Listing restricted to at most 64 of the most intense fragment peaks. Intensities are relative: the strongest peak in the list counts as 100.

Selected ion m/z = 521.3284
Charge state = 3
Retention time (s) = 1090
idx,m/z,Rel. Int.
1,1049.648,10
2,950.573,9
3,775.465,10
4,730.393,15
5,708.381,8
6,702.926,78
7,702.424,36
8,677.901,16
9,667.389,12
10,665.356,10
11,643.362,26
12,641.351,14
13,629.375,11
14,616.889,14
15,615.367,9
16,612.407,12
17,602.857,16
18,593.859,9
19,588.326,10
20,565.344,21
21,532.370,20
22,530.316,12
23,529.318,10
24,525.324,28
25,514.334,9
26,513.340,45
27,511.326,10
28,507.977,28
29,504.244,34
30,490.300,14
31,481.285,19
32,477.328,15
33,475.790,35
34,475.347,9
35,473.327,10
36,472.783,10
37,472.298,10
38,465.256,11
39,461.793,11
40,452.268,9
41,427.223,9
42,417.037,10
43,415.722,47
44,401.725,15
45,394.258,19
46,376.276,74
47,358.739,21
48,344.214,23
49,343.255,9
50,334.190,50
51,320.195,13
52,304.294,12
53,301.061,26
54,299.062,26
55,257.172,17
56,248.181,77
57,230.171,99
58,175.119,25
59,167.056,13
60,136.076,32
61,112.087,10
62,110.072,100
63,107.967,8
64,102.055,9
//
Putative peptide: (tmt)-K(tmt)EAYVHK(tmt)
Probability: 0.99
Molecular formula: C64[13C]12H123N14[15N]3O17
Theoretical neutral mass: 1560.9596 Da
Precursor mass error: +2.4 ppm
Intensity explained: 37%
Bonds covered: 5 of 6
Neutral mass: 1560.963 Da
Order not fixed by the main ion series: K1-E2
Peaks accounted for: {"imm E": 102.055, "imm H": 110.072, "imm Y": 136.076, "intact tag": 230.171, "y_2++": 257.172, "b_2++": 358.739, "y_1+": 376.276, "b_3++": 394.258, "b_4++": 475.790, "y_2+": 513.340, "b_5++": 525.324, "b_6++": 593.859, "y_3+": 612.407, "y_4+": 775.465, "b_4+": 950.573, "b_5+": 1049.648}

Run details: The sample was sourced from Rattus norvegicus. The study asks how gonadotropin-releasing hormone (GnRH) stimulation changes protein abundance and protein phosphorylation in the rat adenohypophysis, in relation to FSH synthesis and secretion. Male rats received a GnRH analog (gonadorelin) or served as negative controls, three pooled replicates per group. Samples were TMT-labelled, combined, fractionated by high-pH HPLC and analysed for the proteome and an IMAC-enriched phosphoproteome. Recorded for this sample: material: adenohypophysis; multiplexed conditions: negative control and GnRH (gonadorelin) treated. Digestion enzyme: trypsin. Acquisition details: instrument Q Exactive HF, fragmentation HCD.